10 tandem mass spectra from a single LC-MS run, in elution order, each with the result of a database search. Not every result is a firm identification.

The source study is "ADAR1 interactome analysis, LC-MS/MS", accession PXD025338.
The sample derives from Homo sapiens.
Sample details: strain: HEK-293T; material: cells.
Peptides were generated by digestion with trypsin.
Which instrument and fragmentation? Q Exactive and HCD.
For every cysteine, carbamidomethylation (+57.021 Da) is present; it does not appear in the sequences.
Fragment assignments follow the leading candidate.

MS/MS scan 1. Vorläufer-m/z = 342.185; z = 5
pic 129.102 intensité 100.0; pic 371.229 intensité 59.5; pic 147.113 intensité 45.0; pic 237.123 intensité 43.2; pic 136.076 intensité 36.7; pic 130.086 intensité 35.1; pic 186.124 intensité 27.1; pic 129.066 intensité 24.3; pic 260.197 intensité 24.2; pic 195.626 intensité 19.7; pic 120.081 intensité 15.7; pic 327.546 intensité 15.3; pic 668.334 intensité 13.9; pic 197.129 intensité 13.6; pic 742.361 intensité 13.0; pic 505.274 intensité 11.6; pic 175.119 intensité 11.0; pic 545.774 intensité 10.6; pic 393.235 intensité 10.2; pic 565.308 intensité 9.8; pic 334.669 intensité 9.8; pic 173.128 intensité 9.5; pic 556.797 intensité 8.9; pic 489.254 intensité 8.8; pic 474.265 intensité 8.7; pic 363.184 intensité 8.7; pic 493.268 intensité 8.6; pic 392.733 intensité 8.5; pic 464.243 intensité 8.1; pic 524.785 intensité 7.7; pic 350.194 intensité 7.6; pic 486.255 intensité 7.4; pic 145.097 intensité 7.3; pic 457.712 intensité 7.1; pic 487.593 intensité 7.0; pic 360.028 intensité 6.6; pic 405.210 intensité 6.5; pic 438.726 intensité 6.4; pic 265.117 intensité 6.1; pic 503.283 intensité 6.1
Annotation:
129.066	b2
129.102	y1-H2O
130.086	y1-NH3
136.076	imm. Y
147.113	y1
260.197	y2
371.229	y3-NH3
486.255	y4-NH3
493.268	y13+++
503.283	y4
556.797	y10-NH3++
565.308	y10++
Peptide call: GATYGKPVHHGVN(+0.98)QLK
Match confidence: about even
Lower-ranked matches: GATYGKPVHHGVNQ(+0.98)LK (about even)
The peaks do not settle the modification site.
Protein match: Large ribosomal subunit protein eL15 (RPL15, P61313) | Residues: 78-93

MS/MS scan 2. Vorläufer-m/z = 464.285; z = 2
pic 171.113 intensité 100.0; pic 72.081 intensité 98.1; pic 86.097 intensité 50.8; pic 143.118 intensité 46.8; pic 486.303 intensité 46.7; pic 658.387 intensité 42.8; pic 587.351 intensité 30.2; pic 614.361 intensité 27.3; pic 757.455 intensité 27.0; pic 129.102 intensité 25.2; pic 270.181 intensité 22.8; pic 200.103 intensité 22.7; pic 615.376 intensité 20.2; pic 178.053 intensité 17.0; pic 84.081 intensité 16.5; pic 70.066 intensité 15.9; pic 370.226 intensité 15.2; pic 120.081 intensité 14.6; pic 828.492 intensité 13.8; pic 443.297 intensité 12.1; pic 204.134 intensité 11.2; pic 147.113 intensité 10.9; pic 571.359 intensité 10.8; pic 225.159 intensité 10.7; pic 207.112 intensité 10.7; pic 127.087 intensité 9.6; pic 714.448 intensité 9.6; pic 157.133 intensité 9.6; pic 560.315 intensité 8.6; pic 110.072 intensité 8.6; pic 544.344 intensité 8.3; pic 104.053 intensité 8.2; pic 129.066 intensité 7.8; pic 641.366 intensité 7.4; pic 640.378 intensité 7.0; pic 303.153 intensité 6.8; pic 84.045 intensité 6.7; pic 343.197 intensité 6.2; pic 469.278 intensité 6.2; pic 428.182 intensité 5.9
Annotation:
70.066	imm. P
72.081	imm. V
84.081	imm. K-NH3
129.102	y1-H2O
143.118	a2
147.113	y1
171.113	b2
270.181	b3
343.197	int AVAT
370.226	y7-H2O++
469.278	y4-NH3
486.303	y4
587.351	y5
640.378	y6-H2O
641.366	y6-NH3
658.387	y6
757.455	y7
828.492	y8
Peptide call: VAVATPAK(+43.01)K
Match confidence: highly likely
Elemental formula: C41H74N12O12 | Share of listed intensity explained: 64% | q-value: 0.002 | Protein match: Nucleolin (NCL, P19338) | Residues: 72-80

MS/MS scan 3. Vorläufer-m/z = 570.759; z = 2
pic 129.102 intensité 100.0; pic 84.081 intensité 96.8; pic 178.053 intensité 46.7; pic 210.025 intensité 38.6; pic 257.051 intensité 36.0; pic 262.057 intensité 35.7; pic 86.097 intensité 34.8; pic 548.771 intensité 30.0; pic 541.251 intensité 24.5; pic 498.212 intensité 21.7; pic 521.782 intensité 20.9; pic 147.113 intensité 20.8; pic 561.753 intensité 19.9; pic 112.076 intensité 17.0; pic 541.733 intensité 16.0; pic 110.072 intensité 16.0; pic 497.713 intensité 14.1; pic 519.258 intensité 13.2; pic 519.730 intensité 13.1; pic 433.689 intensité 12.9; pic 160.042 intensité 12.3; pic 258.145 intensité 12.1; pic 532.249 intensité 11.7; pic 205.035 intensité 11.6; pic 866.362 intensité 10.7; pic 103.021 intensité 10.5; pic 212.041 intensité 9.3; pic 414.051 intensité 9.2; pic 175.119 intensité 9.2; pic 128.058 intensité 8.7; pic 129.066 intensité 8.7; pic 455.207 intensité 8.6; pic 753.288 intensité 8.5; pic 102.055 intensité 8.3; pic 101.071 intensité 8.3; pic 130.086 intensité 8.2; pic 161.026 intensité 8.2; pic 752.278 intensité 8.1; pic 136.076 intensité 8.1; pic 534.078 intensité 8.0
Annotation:
84.081	imm. K-NH3
86.097	imm. L/I
101.071	a2
102.055	imm. E
129.066	b2
129.102	y1-H2O
130.086	y1-NH3
147.113	y1
258.145	y2-H2O
497.713	b9++
498.212	y8-NH3++
561.753	parent-H2O++
752.278	b7
866.362	y7-H2O
Peptide call: GAKAEEILEK and an iron(III) ion in place of three protons (+52.911 Da), position not fixed by the fragments
Match confidence: about even

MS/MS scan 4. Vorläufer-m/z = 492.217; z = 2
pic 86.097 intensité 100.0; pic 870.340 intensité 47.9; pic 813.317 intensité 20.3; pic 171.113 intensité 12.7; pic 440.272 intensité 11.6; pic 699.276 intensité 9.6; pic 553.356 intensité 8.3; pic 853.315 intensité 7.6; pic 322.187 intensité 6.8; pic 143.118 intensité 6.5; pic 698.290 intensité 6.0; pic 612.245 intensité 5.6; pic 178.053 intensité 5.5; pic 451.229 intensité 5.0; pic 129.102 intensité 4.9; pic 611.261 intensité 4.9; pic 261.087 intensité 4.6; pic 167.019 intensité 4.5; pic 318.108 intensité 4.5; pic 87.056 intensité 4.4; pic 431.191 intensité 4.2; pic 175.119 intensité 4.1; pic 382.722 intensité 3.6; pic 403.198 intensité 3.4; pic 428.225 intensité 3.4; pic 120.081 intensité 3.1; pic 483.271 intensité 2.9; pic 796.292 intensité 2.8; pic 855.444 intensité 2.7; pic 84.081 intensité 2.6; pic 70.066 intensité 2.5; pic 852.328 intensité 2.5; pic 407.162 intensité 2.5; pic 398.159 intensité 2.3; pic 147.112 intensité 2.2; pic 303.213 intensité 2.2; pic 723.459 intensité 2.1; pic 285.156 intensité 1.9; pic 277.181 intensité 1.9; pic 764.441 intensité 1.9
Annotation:
86.097	imm. L/I
120.081	imm. F
143.118	a2
171.113	b2
175.119	y1
322.187	y2
398.159	y6-H2O++
407.162	y6++
451.229	y3
611.261	y4
698.290	y5
796.292	y6-NH3
813.317	y6
852.328	y7-H2O
853.315	y7-NH3
870.340	y7
Peptide call: LGN(+0.98)SCEFR
Match confidence: highly likely
Elemental formula: C40H62N12O15S | Share of listed intensity explained: 70% | Protein match: Double-stranded RNA-specific adenosine deaminase (ADAR, P55265) | Residues: 626-633

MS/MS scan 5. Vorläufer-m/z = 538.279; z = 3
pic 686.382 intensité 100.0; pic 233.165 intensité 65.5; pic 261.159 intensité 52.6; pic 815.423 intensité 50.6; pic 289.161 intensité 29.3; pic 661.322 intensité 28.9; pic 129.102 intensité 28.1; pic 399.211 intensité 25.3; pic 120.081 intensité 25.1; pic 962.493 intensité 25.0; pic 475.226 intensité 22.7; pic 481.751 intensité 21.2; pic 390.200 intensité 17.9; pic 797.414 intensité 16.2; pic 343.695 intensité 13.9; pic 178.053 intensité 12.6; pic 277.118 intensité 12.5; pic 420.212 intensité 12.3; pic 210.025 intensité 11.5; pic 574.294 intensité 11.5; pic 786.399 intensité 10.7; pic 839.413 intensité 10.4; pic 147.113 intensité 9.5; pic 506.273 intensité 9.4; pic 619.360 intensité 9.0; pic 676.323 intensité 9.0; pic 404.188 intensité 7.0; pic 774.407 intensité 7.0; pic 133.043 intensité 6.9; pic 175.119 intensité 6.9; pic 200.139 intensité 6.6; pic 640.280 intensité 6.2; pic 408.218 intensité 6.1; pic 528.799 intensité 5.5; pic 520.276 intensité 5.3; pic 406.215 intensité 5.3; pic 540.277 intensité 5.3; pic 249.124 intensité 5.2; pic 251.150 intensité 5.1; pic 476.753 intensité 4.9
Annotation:
133.043	imm. C(cam)
175.119	y1
289.161	y2
404.188	y3
420.212	b8++
475.226	y4
476.753	b9++
506.273	b5-NH3
520.276	b10++
574.294	y5
661.322	y6
774.407	y7
839.413	b8
Peptide call: SGKHIGVCISVAN(+0.98)NR
Match confidence: highly likely
Lower-ranked matches: SGKHIGVCISVANN(+0.98)R (less likely)
The peaks do not settle the modification site.
Elemental formula: C66H113N23O22S | Share of listed intensity explained: 22% | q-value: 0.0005 | Protein match: Heterogeneous nuclear ribonucleoprotein Q (SYNCRIP, O60506) | Residues: 230-244

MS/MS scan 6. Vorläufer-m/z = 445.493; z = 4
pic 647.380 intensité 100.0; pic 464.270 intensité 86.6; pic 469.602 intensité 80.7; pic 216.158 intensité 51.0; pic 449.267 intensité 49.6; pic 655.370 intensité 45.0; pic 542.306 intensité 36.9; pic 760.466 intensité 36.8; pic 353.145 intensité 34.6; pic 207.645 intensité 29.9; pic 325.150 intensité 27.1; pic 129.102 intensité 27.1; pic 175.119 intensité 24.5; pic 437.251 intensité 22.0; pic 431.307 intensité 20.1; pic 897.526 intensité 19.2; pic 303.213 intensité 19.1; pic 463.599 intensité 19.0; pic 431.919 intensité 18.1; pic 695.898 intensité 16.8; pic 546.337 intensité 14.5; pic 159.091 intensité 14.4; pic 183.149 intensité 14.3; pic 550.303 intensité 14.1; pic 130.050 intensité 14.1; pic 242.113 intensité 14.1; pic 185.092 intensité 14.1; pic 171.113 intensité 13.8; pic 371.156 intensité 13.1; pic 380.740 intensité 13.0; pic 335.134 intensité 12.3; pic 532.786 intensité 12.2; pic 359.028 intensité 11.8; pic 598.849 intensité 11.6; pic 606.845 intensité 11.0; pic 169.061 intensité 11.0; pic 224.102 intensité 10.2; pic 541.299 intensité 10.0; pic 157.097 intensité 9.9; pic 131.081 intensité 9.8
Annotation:
159.091	imm. W
169.061	b2-H2O
175.119	y1
207.645	y3-NH3++
216.158	y3++
303.213	y2
371.156	b4-H2O
380.740	y6++
431.307	y3
431.919	y10+++
449.267	y7++
464.270	y11+++
542.306	y8++
546.337	y4
598.849	y9++
647.380	y5
695.898	y11++
760.466	y6
897.526	y7
Peptide call: Q(+0.98)GTTPPIWHLTDKKR
Match confidence: more likely than not
Lower-ranked matches: QGTTPPIWHLTDKKR with an M+1 precursor (less likely)
A deamidated peptide is hard to tell from a heavier isotope of the unmodified one.
Protein match: Double-stranded RNA-specific adenosine deaminase (ADAR, P55265) | Residues: 346-360

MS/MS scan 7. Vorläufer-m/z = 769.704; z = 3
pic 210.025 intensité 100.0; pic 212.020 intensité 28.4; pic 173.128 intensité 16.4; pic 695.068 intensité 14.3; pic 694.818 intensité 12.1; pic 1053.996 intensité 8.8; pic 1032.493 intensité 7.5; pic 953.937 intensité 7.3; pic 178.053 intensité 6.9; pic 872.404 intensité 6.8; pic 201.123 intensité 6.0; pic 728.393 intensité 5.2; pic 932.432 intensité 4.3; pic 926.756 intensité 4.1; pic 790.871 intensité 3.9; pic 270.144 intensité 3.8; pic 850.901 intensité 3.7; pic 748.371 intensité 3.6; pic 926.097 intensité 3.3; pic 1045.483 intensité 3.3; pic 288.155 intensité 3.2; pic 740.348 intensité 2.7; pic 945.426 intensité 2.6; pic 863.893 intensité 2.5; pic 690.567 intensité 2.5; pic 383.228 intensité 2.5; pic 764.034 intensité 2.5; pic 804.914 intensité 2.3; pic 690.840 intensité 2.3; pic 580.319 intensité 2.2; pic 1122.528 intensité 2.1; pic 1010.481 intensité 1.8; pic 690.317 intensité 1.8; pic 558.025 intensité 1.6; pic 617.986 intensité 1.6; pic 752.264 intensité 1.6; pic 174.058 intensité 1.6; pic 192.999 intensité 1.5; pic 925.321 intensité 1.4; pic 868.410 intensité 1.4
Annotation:
173.128	a2
201.123	b2
270.144	b3-H2O
288.155	b3
383.228	b4-H2O
580.319	y5
740.348	y13++
764.034	parent-NH3+++
790.871	y14++
863.893	y15-NH3++
872.404	y15++
945.426	y16-NH3++
953.937	y16++
1010.481	y17++
1045.483	y18-NH3++
1053.996	y18++
1122.528	y10
Peptide call: SISLYYTGEK(+43.01)GQNQDYRGGK
Match confidence: less likely

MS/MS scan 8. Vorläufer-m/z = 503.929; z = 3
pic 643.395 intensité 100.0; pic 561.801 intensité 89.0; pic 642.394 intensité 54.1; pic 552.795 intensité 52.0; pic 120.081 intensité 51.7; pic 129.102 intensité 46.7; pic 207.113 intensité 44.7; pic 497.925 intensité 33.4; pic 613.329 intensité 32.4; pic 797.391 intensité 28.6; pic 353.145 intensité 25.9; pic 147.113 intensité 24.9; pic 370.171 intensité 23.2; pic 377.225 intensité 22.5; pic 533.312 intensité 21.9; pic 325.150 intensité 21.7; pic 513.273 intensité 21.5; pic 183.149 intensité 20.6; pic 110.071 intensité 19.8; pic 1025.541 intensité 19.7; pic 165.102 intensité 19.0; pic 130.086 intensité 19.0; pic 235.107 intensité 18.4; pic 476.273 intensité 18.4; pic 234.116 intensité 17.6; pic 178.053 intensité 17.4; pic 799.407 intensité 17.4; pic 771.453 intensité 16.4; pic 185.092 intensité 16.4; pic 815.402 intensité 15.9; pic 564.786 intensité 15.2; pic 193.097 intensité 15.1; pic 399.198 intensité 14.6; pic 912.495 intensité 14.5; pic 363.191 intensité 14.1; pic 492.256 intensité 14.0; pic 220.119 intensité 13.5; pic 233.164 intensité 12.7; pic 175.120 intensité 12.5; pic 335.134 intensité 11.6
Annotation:
110.071	imm. H
129.102	y1-H2O
130.086	y1-NH3
147.113	y1
363.191	y3
370.171	b4-H2O
476.273	y4
497.925	parent-H2O+++
513.273	y8++
552.795	y9-H2O++
561.801	y9++
613.329	y5
799.407	y6
912.495	y7
1025.541	y8
Peptide call: QGTTPP(+15.99)IWHLTDK
Match confidence: about even
Lower-ranked matches: QGTTPPIW(+15.99)HLTDK (less likely)
The peaks do not settle the modification site.

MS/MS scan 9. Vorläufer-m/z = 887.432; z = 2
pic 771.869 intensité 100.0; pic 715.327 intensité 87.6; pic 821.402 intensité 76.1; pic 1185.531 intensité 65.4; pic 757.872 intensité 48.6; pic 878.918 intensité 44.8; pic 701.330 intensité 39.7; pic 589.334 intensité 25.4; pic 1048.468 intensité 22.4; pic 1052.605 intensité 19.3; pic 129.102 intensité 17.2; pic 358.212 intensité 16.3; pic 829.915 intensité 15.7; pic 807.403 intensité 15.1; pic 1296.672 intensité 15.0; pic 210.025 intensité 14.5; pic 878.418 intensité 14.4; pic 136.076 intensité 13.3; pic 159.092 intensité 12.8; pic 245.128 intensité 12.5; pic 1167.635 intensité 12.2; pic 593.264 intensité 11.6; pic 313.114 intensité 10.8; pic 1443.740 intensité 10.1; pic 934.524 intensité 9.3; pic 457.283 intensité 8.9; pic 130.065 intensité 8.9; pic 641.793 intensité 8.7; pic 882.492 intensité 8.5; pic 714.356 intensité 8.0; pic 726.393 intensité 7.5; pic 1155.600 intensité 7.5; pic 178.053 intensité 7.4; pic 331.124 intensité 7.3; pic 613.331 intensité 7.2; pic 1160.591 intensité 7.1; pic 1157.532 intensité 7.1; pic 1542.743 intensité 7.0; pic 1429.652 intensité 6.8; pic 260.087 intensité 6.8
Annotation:
245.128	int PF
260.087	b3
313.114	b4-H2O
331.124	b4
358.212	int PFI
457.283	int PFIV
589.334	y5
593.264	b11++
641.793	b12++
715.327	b13++
726.393	y6
771.869	b14++
821.402	b15++
829.915	y15++
878.418	parent-H2O++
878.918	parent-NH3++
882.492	y7
1048.468	b10
1052.605	y9
1157.532	a11
1167.635	y10
1185.531	b11
1296.672	y11
1429.652	b13
1443.740	y12
1542.743	b14
Peptide call: DGSAFEDGLRHPFIVN
Match confidence: almost certain
Elemental formula: C79H116N22O25 | Share of listed intensity explained: 74% | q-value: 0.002 | Protein match: Double-stranded RNA-specific adenosine deaminase (ADAR, P55265) | Residues: 1087-1102

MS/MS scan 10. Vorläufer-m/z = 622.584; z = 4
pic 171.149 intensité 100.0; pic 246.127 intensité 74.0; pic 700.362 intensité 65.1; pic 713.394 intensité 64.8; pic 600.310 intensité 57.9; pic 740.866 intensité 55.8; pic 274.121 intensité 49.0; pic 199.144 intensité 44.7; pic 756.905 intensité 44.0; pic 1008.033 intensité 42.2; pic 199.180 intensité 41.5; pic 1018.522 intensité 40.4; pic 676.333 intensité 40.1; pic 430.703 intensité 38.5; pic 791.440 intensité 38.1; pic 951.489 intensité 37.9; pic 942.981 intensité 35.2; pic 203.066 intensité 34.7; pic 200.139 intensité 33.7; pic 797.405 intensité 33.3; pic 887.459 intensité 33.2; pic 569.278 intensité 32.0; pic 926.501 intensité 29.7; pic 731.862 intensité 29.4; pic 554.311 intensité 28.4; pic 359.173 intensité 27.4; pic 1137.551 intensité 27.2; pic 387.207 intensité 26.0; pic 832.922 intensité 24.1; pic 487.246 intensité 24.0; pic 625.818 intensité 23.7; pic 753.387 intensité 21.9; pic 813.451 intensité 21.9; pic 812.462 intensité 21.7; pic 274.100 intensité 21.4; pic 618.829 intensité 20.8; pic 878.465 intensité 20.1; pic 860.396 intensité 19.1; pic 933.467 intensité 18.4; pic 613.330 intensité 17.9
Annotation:
200.139	a2
430.703	b7++
487.246	b8++
554.311	y9++
618.829	y10++
700.362	y11++
753.387	y18+++
756.905	y12++
791.440	y6
813.451	y13++
860.396	b7
Peptide call: NLHHTQELLYESTKDFLQLR with an M+2 precursor
Match confidence: highly likely
Elemental formula: C111H173N31O34 | Share of listed intensity explained: 24% | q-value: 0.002 | Protein match: Coiled-coil domain-containing protein 77 (CCDC77, Q9BR77) | Residues: 274-293
Further peaks fit a co-eluting peptide: VVCLIQNGSFKEALNVINTHTK, 4+, precursor 622.09. Ions: b2 199.144, b3 359.173, y5 600.310, y6 713.394, y7 812.462, y8 926.501